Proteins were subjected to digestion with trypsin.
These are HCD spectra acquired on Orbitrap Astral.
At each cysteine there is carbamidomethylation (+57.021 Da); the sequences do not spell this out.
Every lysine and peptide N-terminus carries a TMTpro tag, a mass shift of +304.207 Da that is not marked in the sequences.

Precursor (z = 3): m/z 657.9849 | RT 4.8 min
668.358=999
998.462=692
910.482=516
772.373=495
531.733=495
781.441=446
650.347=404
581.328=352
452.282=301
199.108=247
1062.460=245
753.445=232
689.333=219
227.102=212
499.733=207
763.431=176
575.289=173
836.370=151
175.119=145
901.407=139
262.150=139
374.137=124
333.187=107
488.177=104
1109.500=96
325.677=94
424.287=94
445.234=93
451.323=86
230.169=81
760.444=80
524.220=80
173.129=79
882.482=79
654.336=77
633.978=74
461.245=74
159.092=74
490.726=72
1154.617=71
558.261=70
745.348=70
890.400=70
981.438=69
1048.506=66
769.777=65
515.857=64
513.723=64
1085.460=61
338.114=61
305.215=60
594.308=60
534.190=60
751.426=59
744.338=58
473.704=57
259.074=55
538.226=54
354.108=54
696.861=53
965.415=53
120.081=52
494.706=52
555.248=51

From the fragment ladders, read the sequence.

The uncharged mass of the precursor at m/z 657.9849 (3+) is 1970.933 Da.

From a start of water plus a proton (19.018), the y ions read from the C-terminal end:
y1 175.119: +156.101 = R
y2 262.150: +87.031 = S
y3 333.187: +71.037 = A
y4 461.245: +128.058 = Q
y5 575.289: +114.044 = N
y6 689.333: +114.044 = N
y7 836.370: +147.037 = M(+15.99)
y8 965.415: +129.045 = E
y9 1062.460: +97.045 = P
Intact peptide (MH+) less the final y ion: 909.48 = a gap, left open

Here is the b series, read from the N-terminus and starting from a proton (1.007):
b1 452.282: +451.275 = F with the terminal +304.21
b2 581.328: +129.046 = E
b3 668.358: +87.030 = S
b4 781.441: +113.083 = L/I
b5 910.482: +129.041 = E

Peptide matched to the spectrum: FESLEPEM(+15.99)NNQASR, computed mass 1970.933 Da. The ladders do not distinguish L from I.

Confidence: secure, 99%
Fragment assignments: 120.081 imm(F), 175.119 y1, 199.108 internal-EP-CO, 227.102 internal-EP, 262.150 y2, 305.215 whole tag, 333.187 y3, 374.137 internal-PEM(+15.99), 424.287 a1, 452.282 b1, 461.245 y4, 488.177 internal-PEM(+15.99)N, 499.733 y9-CH4SO 2+, 531.733 y9 2+, 558.261 y5-NH3, 575.289 y5, 581.328 b2, 650.347 b3-H2O, 668.358 b3, 689.333 y6, 753.445 a4, 763.431 b4-H2O, 772.373 y7-CH4SO, 781.441 b4, 836.370 y7, 882.482 a5, 901.407 y8-CH4SO, 910.482 b5, 965.415 y8, 998.462 y9-CH4SO, 1062.460 y9